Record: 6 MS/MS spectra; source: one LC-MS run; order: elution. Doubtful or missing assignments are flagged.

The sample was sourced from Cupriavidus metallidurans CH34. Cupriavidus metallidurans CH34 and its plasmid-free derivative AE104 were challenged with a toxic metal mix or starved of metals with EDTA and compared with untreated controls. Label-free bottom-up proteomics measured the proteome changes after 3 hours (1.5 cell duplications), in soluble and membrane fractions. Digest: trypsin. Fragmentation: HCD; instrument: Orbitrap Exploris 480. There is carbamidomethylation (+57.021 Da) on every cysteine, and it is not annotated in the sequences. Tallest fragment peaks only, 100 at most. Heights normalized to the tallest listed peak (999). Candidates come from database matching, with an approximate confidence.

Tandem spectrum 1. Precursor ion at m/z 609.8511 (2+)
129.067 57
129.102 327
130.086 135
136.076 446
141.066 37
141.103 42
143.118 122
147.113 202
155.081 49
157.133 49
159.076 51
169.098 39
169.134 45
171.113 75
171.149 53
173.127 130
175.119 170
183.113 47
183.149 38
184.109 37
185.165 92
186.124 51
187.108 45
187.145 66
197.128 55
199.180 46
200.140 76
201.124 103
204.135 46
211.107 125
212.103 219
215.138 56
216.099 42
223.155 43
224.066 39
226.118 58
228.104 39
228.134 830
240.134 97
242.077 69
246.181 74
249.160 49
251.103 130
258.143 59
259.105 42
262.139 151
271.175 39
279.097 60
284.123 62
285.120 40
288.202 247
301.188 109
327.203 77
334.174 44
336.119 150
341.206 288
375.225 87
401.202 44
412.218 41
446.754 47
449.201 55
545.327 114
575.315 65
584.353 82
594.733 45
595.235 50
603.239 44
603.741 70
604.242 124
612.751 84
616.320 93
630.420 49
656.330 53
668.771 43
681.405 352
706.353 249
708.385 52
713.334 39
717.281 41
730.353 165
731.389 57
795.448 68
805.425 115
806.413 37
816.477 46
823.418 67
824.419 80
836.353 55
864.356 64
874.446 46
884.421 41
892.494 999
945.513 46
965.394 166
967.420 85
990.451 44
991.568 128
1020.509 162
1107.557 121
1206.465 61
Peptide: VQVPNPPLAGAR [0.99]
Molecular formula: C54H91N17O15
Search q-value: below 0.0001
Residues the ladder does not order: V1-Q2, P7-A11
Peaks accounted for: {"175.119": "y(1)", "200.140": "a(2)", "211.107": "b(2)-17", "228.134": "b(2)", "327.203": "b(3)", "341.206": "y(7)(2+)", "446.754": "y(9)(2+)", "584.353": "y(6)", "681.405": "y(7)", "795.448": "y(8)", "892.494": "y(9)", "991.568": "y(10)"}

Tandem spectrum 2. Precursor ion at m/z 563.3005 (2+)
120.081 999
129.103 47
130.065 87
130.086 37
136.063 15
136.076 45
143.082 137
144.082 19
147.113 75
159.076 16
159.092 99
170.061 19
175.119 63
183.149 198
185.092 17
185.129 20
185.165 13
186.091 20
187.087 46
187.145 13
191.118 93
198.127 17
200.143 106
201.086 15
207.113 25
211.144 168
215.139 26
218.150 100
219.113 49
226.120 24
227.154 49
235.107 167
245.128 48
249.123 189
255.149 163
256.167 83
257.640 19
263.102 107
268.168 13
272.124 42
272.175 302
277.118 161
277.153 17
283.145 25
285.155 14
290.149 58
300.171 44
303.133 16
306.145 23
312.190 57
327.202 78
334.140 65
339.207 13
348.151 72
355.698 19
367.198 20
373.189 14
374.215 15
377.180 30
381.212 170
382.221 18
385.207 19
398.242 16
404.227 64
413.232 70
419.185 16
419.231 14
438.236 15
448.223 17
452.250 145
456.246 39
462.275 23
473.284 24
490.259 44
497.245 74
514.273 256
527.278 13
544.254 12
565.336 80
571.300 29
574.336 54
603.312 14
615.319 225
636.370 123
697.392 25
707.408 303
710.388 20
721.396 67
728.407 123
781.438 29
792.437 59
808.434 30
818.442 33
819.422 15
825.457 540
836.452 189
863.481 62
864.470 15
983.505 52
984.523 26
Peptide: AAFEAALAYAK [0.99]
Molecular formula: C53H80N12O15
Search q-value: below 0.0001
Residues the ladder does not order: none
Peaks accounted for: {"120.081": "imm(F)", "129.103": "y(1)-18", "130.086": "y(1)-17", "136.076": "imm(Y)", "143.082": "b(2)", "147.113": "y(1)", "218.150": "y(2)", "256.167": "internal AAL", "272.124": "internal EAA", "290.149": "b(3)", "306.145": "internal AYA", "327.202": "internal AALA", "381.212": "y(3)", "385.207": "internal EAAL", "419.231": "internal ALAY", "452.250": "y(4)", "565.336": "y(5)", "636.370": "y(6)", "707.408": "y(7)", "818.442": "y(8)-18", "819.422": "y(8)-17", "836.452": "y(8)"}
Probable co-eluting peptide: WLPLTPQNR (2+, m/z 562.81): y(1) 175.119, b(2) 300.171, y(4) 514.273, y(5) 615.319, y(6) 728.407, y(7) 825.457

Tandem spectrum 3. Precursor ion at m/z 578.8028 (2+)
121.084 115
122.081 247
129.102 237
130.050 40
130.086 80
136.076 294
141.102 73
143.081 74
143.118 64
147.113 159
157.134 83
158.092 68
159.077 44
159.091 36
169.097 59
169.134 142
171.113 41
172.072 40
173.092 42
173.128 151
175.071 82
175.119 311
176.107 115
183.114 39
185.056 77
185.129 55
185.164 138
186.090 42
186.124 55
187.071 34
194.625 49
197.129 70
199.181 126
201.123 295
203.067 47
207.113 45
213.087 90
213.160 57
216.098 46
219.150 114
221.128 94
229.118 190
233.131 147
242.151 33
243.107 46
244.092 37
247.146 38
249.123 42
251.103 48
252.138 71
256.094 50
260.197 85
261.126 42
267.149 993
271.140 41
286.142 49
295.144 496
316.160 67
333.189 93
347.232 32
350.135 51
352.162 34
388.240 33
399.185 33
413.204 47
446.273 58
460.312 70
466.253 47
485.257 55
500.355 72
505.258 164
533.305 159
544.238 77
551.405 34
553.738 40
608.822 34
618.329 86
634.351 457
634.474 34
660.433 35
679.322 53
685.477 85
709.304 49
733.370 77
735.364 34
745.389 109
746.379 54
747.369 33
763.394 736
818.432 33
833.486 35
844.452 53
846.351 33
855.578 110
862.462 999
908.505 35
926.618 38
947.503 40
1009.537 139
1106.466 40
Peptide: FFVETSLGTR [0.99]
Molecular formula: C53H81N13O16
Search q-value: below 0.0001
Residues the ladder does not order: G8-T9
Peaks accounted for: {"143.118": "internal LG-28", "158.092": "y(1)-17", "159.077": "internal GT", "171.113": "internal LG", "173.128": "internal SL-28", "175.119": "y(1)", "183.114": "internal SL-18", "201.123": "internal SL", "219.150": "internal FV-28", "229.118": "internal VE", "247.146": "internal FV", "267.149": "a(2)", "295.144": "b(2)", "316.160": "y(3)-17", "333.189": "y(3)", "446.273": "y(4)", "533.305": "y(5)", "634.351": "y(6)", "745.389": "y(7)-18", "763.394": "y(7)", "844.452": "y(8)-18", "862.462": "y(8)", "1009.537": "y(9)"}

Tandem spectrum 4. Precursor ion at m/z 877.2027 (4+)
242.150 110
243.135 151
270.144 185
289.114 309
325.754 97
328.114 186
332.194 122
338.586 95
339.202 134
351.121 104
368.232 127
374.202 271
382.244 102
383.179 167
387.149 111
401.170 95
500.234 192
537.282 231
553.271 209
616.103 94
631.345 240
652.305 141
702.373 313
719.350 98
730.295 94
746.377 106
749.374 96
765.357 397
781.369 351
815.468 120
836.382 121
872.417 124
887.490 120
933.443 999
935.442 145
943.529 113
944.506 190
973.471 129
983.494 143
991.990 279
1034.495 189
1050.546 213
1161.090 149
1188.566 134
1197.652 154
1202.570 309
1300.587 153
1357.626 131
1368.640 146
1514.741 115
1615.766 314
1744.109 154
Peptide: GIDDVLADTTIAPGALPAAKPSTQPATPAPDSYQR [0.90]
Molecular formula: C153H245N41O53
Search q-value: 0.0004
Residues the ladder does not order: G1-D4, L6-A12, P13-L16, P17-K20, P21-Q24, P25-A26, P30-D31, S32-R35
Peaks accounted for: {"242.150": "internal GAL", "270.144": "internal PAT", "339.202": "internal IAPG", "383.179": "y(6)(2+)", "401.170": "b(4)", "500.234": "b(5)", "553.271": "y(4)", "765.357": "y(6)", "781.369": "b(8)-18", "836.382": "y(7)", "933.443": "y(8)", "983.494": "y(19)-17(2+)", "991.990": "y(19)(2+)", "1034.495": "y(9)", "1161.090": "y(23)(2+)", "1202.570": "y(11)", "1615.766": "y(15)"}

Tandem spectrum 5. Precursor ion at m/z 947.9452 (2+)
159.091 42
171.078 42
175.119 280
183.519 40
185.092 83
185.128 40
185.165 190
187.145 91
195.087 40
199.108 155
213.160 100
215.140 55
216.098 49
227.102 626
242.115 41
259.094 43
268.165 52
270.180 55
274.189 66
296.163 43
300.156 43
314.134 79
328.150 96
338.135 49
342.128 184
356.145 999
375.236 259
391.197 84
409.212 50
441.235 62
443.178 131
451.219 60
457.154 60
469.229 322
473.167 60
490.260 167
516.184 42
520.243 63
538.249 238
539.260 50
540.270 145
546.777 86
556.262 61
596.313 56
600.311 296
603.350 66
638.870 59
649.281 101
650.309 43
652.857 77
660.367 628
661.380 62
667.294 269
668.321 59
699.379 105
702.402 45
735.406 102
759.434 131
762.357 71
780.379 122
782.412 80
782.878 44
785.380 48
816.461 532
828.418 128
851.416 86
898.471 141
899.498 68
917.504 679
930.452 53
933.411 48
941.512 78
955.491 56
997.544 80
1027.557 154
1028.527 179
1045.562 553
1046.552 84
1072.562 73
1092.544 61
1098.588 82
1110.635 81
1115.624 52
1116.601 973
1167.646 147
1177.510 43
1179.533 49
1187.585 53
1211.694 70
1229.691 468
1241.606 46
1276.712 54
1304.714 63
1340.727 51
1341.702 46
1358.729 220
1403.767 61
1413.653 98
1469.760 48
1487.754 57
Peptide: [Gln->pyro-Glu]-QAIADPEDMIEVPGVGDR [0.90]
Molecular formula: C80H127N21O30S
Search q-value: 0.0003
Residues the ladder does not order: Q1-I3, A4-D5, P6-E7, P13-D17
Peaks accounted for: {"175.119": "y(1)", "268.165": "a(3)", "296.163": "b(3)", "600.311": "y(6)", "650.309": "y(12)-17(2+)", "699.379": "y(7)", "828.418": "y(8)", "941.512": "y(9)", "1072.562": "y(10)", "1187.585": "y(11)", "1413.653": "y(13)"}

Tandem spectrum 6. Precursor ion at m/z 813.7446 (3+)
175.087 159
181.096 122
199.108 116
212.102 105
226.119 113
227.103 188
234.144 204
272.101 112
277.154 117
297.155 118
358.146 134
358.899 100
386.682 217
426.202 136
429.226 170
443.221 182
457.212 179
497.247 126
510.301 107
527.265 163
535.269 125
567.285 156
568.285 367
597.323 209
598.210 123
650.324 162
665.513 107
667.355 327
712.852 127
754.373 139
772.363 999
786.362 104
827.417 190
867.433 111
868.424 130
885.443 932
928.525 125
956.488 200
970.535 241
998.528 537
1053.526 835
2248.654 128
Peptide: QRGDLSDLIW[Oxidation]SVPEMVSYLSK [0.55]; QRGDLSDLIWSVPEM[Oxidation]VSYLSK [0.45]
The fragments leave the site open.
Peaks accounted for for the leading candidate: {"199.108": "internal PE-28", "227.103": "internal PE", "234.144": "y(2)", "277.154": "internal YL", "358.146": "internal PEM", "386.682": "b(7)(2+)", "443.221": "b(8)(2+)", "457.212": "b(4)", "510.301": "y(4)", "527.265": "y(9)(2+)", "568.285": "y(10)-17(2+)", "597.323": "y(5)", "712.852": "y(12)-17(2+)", "772.363": "b(7)", "827.417": "y(7)", "867.433": "b(8)-18", "868.424": "b(8)-17", "885.443": "b(8)", "956.488": "y(8)", "970.535": "a(9)", "998.528": "b(9)", "1053.526": "y(9)"}